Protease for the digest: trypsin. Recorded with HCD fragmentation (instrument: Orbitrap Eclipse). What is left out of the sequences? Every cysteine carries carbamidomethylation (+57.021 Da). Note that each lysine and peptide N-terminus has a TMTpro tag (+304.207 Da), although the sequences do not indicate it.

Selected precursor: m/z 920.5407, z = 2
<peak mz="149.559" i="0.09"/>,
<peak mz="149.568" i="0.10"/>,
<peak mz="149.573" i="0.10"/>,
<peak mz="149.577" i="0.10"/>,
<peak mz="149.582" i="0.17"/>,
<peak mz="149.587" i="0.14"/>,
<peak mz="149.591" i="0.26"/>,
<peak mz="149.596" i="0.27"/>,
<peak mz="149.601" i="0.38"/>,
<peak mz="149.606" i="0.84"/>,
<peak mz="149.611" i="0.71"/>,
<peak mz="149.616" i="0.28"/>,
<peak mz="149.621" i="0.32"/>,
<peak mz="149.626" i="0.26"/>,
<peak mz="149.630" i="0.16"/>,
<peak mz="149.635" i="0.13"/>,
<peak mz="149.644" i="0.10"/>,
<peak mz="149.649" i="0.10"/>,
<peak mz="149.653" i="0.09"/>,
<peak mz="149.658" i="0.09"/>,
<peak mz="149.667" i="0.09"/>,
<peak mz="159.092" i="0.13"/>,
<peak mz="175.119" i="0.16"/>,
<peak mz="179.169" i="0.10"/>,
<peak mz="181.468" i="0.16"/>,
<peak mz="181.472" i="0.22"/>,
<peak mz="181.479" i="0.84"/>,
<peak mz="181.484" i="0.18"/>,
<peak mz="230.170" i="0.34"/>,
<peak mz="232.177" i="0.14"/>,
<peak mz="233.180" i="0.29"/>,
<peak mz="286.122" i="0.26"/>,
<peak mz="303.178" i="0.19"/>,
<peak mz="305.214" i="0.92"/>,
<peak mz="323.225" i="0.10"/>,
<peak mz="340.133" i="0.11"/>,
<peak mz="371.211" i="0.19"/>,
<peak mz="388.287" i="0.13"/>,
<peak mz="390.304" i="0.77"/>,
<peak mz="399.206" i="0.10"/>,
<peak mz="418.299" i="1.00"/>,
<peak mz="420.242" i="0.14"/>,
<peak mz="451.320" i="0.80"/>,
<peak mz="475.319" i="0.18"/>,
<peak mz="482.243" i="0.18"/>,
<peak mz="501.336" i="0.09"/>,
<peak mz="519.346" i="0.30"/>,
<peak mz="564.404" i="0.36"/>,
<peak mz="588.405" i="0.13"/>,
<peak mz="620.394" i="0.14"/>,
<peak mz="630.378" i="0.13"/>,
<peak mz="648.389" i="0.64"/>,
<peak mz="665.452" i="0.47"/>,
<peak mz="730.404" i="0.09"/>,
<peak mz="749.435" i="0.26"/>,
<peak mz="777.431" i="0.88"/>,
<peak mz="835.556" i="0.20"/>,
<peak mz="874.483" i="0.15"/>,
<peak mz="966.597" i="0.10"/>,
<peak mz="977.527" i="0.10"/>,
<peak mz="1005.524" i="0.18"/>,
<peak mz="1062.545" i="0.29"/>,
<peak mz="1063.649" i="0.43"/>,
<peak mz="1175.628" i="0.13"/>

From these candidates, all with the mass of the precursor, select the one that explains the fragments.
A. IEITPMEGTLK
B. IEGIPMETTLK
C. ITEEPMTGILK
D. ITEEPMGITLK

Choice D (ITEEPMGITLK). The b and y ion matches total 5 for A, 5 for B, 11 for C and 14 for D.

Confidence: 99%
Peak assignments: b1 = 418.299; cleaved tag = 305.214; b4 = 777.431; y1 = 451.320; a1 = 390.304; b3 = 648.389; y3 = 665.452; y7 = 1063.649; y2 = 564.404; b2 = 519.346; b7 = 1062.545; PMG internal = 286.122; a4 = 749.435; y5 = 835.556; b6 = 1005.524; b5 = 874.483; a3 = 620.394; b8 = 1175.628; b3-H2O = 630.378; PMGI internal = 399.206; y6 = 966.597; a6 = 977.527; b2-H2O = 501.336